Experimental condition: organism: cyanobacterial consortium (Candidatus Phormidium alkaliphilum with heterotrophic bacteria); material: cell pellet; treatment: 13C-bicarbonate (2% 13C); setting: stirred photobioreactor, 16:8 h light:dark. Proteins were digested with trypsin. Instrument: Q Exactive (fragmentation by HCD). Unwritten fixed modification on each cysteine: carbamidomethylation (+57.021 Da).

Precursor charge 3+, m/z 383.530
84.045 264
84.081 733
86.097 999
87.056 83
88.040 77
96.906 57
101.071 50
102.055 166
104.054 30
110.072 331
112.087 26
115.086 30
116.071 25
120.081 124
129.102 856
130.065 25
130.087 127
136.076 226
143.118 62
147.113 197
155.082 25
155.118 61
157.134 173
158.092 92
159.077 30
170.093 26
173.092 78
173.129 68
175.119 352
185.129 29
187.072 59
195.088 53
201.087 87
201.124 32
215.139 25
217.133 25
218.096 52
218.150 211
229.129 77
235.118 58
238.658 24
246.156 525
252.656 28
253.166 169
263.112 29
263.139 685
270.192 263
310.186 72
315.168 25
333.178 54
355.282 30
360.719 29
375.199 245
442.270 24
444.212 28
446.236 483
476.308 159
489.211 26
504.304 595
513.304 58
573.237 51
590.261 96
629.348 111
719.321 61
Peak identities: {"175.119": "y1", "246.156": "y2", "375.199": "y3", "446.236": "y4", "489.211": "b4", "590.261": "b5", "158.092": "y1-17", "229.129": "y2-17", "573.237": "b5-17", "87.056": "a1", "218.096": "a2", "84.045": "imm(E-18)", "84.081": "imm(K-17)", "86.097": "imm(L/I)", "88.040": "imm(D)", "102.055": "imm(E)", "104.054": "imm(M)", "112.087": "imm(R-17)"}
Interpretation: NMKDTLAEAR (very high)
Formula: C46H81N15O17S | Intensity explained: 44% | Cleavages seen: 6 of 9 | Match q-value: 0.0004 | Order not shown by the fragments: N1-D4